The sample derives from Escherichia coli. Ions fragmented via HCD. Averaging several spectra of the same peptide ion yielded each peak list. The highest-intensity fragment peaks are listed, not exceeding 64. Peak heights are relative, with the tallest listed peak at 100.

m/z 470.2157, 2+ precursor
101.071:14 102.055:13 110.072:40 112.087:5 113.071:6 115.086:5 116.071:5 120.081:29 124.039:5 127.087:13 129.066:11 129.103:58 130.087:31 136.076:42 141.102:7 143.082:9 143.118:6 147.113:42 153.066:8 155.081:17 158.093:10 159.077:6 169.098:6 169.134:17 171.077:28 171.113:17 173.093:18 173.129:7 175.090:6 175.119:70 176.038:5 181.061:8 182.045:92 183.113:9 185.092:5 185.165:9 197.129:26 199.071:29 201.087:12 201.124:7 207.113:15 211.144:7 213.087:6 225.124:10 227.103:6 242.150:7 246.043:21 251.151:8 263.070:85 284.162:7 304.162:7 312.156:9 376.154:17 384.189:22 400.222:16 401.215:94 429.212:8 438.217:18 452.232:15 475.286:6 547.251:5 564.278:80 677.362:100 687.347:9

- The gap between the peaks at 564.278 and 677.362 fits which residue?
  Observed 113.084, residue mass 113.084, matched to leucine or isoleucine (L/I).

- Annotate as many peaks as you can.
  677.36 [y5]; 401.22 [y3]; 263.07 [b2]; 564.28 [y4]; 175.12 [y1]; 136.08 [Y immonium]; 199.07 [b2-CH4SO]; 384.19 [y3-NH3]; 438.22 [p-CH4SO^2]; 376.15 [b3]; 102.06 [E immonium]; 158.09 [y1-NH3]; 312.16 [b3-CH4SO]; 304.16 [y2]; 547.25 [y4-NH3]; 112.09 [R-NH3 immonium]

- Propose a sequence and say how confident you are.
  #1 DM[+15.9949]LYPER (almost certain, 99%)

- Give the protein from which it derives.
  RNA polymerase-associated protein RapA (rapA, P60240), residues 466 to 472.

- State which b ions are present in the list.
  b2 and b3.